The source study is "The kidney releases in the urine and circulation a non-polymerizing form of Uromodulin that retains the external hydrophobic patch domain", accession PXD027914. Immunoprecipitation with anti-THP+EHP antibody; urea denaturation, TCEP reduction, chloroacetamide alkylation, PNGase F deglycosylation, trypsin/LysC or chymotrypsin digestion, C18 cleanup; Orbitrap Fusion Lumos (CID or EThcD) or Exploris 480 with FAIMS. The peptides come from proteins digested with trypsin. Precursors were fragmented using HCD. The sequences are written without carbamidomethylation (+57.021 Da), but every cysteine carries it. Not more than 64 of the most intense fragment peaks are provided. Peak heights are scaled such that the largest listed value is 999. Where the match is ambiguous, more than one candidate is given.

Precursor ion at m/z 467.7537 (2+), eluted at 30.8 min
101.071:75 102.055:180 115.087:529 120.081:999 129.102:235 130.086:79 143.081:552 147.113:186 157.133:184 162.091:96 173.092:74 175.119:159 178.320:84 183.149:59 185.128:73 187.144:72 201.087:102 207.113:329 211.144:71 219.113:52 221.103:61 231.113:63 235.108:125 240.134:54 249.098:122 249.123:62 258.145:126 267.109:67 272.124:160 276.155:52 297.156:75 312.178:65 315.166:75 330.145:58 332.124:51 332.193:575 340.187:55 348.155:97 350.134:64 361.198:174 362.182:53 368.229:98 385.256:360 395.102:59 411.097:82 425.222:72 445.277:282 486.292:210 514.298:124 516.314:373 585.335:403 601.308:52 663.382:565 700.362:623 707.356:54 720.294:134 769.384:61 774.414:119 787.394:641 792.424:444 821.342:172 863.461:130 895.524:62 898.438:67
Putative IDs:
- AAEFAIGQK [high]
Calculated monoisotopic mass: 933.4920 Da; Error: +0.9 ppm; Cleavages seen: 7 of 8; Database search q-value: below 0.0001
Fragment ions:
ion	m/z
y1 +K	147.113
y3 +GQ	332.193
y4 +I	445.277
y5 +A	516.314
y6 +F	663.382
y7 +E	792.424
y8 +A	863.461
b2 +AA	143.081
b3 +E	272.124
y1-H2O	129.102
y1-NH3	130.086
y2-NH3	258.145
y3-NH3	315.166
y7-H2O	774.414
a2	115.087
int. AI-CO	157.133
int. AE-CO	173.092
int. AI	185.128
int. AE	201.087
int. FA	219.113
int. AEF-H2O	330.145
int. AEF	348.155
immonium Q	101.071
immonium E	102.055
immonium F	120.081
Another precursor seems to contribute: FSDAEPLR, charge 2, m/z 467.74; its peaks: y1 175.119, b2 235.108, b3 350.134, y3 385.256, y4 514.298, y5 585.335, y6 700.362, y7 787.394